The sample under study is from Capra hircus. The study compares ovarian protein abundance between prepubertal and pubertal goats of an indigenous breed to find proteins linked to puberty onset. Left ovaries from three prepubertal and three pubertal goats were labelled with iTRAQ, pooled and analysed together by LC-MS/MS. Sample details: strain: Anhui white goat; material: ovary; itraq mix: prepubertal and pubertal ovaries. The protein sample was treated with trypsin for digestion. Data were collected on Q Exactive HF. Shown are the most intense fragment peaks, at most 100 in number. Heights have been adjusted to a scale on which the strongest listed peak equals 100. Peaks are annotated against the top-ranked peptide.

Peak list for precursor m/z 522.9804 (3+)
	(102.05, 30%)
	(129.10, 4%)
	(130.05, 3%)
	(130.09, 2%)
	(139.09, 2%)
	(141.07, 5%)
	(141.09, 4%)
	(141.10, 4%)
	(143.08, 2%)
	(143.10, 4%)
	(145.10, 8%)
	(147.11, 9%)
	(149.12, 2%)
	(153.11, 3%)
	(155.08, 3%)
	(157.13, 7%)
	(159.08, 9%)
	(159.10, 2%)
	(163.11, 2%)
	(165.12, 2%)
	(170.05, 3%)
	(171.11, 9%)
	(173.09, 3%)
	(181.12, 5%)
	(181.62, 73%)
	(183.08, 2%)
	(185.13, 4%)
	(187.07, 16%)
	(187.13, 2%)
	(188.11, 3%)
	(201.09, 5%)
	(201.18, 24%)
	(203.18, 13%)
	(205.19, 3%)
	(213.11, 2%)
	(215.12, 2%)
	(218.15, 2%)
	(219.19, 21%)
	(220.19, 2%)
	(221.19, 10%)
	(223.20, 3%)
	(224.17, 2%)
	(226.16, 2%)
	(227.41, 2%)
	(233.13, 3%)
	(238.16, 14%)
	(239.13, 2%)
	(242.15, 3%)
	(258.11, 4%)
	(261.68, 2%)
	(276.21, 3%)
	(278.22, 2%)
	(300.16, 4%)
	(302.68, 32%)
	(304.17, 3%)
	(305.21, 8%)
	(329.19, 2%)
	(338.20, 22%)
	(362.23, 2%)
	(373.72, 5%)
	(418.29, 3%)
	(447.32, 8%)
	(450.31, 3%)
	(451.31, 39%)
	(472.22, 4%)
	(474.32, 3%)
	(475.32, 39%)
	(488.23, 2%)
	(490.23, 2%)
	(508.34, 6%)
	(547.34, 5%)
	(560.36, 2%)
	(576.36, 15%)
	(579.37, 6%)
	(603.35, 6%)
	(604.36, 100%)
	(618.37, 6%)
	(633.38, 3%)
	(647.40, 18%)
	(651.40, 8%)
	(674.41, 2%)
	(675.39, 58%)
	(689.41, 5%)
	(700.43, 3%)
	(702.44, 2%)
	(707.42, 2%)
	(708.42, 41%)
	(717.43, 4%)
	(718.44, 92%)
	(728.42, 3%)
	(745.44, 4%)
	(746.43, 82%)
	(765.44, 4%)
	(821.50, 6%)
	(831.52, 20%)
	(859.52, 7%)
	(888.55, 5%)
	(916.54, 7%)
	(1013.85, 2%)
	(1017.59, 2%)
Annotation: 604.36 [b2], 718.44 [a4], 746.43 [b4], 675.39 [b3], 708.42 [y4], 451.31 [y1], 102.05 [immonium E], 831.52 [a5], 647.40 [a3], 576.36 [a2], 651.40 [y3], 305.21 [cleaved tag], 916.54 [b6], 859.52 [b5], 821.50 [y5], 300.16 [internal-LGE], 258.11 [internal-GEA], 728.42 [b4-H2O], 633.38 [y3-H2O], 242.15 [internal-ALG], 418.29 [b1], 226.16 [y1²⁺], 261.68 [y2²⁺]
Peptide call: [+304.2054]-LE[+57.0215]AALGEAK[+304.2054] (confidence 55%)